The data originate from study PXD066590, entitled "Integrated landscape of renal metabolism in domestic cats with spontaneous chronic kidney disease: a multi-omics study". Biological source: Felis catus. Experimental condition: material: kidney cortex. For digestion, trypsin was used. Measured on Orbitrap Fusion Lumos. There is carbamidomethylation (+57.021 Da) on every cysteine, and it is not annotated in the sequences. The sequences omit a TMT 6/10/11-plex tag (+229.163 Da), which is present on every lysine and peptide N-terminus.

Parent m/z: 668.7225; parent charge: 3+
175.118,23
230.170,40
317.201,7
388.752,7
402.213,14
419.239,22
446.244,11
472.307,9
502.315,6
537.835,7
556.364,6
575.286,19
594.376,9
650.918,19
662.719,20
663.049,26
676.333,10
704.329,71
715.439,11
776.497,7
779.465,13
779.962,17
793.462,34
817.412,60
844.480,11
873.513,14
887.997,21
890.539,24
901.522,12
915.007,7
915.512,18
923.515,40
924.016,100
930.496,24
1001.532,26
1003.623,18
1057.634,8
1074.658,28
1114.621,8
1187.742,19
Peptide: SEEEILAINKPFR (high)
Chemical formula: C85[13C]8H152N20[15N]2O26; Calculated monoisotopic mass: 2003.1457 Da; Explained intensity: 74%; Bond coverage: 11 of 12; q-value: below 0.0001; Protein match: Carboxylic ester hydrolase (CES2, A0ABI7W7D5); Protein positions: 315-327; Precursor neutral mass: 2003.146 Da
Ions assigned:
175.118,23 "y1"
230.170,40 "intact tag"
317.201,7 "b1"
388.752,7 "y4²⁺"
402.213,14 "y3-NH3"
419.239,22 "y3"
446.244,11 "b2"
472.307,9 "int. NK"
502.315,6 "y6²⁺"
537.835,7 "y7²⁺"
556.364,6 "?"
575.286,19 "b3"
594.376,9 "y8²⁺"
650.918,19 "y9²⁺"
662.719,20 "parent-H2O³⁺"
663.049,26 "parent-NH3³⁺"
676.333,10 "a4"
704.329,71 "b4"
715.439,11 "y10²⁺"
776.497,7 "y4"
779.465,13 "?"
779.962,17 "y11²⁺"
793.462,34 "b10²⁺"
817.412,60 "b5"
844.480,11 "y12²⁺"
873.513,14 "y5-NH3"
887.997,21 "?"
890.539,24 "y5"
901.522,12 "?"
915.007,7 "?"
915.512,18 "?"
923.515,40 "?"
924.016,100 "?"
930.496,24 "b6"
1001.532,26 "b7"
1003.623,18 "y6"
1057.634,8 "y7-NH3"
1074.658,28 "y7"
1114.621,8 "b8"
1187.742,19 "y8"